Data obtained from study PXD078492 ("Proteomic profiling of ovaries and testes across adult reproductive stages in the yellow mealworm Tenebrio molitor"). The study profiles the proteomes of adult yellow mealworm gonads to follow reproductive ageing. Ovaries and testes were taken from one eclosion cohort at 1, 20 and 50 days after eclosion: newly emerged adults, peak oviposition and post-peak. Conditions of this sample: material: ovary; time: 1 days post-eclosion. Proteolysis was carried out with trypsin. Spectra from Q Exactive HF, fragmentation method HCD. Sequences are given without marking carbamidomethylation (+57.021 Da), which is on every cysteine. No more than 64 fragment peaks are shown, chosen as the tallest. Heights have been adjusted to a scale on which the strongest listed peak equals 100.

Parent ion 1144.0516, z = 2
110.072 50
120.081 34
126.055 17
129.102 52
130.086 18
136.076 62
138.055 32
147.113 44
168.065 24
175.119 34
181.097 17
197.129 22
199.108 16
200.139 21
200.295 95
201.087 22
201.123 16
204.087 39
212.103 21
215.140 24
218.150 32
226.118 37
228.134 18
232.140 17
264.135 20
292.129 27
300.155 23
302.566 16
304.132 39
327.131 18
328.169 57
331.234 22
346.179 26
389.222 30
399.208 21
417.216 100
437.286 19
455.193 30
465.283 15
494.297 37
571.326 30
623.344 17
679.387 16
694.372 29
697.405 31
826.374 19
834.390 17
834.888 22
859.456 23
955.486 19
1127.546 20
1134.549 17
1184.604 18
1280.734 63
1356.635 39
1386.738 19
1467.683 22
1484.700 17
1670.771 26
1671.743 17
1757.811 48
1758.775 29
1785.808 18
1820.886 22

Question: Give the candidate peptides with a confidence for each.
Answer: LTMAISGEQGDTNQFAEYIAK (high)

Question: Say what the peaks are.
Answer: y1 147.113, y2 218.150, y3 331.234, y4 494.297, y5 623.344, y6 694.372, y10 1184.604, y12 1356.635, y13 1484.700, y15 1670.771, y16 1757.811, b2 215.140, b3 346.179, b4 417.216, y1-H2O 129.102, y1-NH3 130.086, y2-H2O 200.139, y2-NH3 201.123, y13-NH3 1467.683, b2-H2O 197.129, b3-H2O 328.169, b4-H2O 399.208, a4 389.222, internal-TMA 304.132, imm. F 120.081, imm. Y 136.076